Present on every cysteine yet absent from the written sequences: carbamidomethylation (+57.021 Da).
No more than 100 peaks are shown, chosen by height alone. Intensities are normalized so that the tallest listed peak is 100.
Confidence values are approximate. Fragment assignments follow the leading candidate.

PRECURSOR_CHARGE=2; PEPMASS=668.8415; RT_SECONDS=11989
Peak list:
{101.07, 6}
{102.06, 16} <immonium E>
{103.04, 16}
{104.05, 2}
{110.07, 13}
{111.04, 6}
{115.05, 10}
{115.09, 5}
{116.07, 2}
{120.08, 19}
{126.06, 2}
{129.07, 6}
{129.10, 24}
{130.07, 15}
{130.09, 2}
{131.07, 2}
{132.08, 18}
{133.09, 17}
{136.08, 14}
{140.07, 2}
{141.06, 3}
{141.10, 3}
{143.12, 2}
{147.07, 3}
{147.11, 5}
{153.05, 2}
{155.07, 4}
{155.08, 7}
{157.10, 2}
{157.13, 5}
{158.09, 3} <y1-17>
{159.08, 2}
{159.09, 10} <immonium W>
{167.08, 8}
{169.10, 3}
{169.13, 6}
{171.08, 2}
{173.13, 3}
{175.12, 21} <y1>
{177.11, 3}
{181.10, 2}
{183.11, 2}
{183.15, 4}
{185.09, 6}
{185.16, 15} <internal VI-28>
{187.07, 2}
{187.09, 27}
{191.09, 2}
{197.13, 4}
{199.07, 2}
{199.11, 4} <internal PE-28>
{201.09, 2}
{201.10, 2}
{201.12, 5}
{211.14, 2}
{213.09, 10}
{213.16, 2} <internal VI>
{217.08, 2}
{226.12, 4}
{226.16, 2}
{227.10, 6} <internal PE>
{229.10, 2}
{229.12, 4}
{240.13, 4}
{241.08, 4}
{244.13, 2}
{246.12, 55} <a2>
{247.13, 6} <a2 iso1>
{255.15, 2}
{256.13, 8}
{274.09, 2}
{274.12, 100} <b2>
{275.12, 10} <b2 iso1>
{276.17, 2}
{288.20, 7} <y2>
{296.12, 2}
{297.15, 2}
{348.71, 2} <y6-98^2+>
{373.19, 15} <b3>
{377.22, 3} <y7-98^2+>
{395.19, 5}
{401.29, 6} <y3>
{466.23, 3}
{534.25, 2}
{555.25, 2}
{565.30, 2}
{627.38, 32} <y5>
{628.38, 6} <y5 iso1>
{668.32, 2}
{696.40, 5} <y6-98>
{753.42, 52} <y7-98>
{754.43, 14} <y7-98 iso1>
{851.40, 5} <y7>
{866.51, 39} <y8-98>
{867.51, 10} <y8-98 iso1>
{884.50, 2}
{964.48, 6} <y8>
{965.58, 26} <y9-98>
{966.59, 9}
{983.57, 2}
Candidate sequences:
1. SWVIGS[Phospho]PEILR (fairly high)
Mass error: +7.2 ppm | Explained intensity: 55% | Bonds covered: 7 of 10 | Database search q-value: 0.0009

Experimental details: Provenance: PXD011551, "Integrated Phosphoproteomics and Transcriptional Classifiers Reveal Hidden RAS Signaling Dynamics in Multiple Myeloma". Source organism: Homo sapiens. The sample: health: multiple myeloma; strain: AMO-1; extract: phosphopeptide enrichment (Fe3+-IMAC). The protease used was trypsin. Tandem mass spectra were obtained on Q Exactive Plus by means of HCD fragmentation.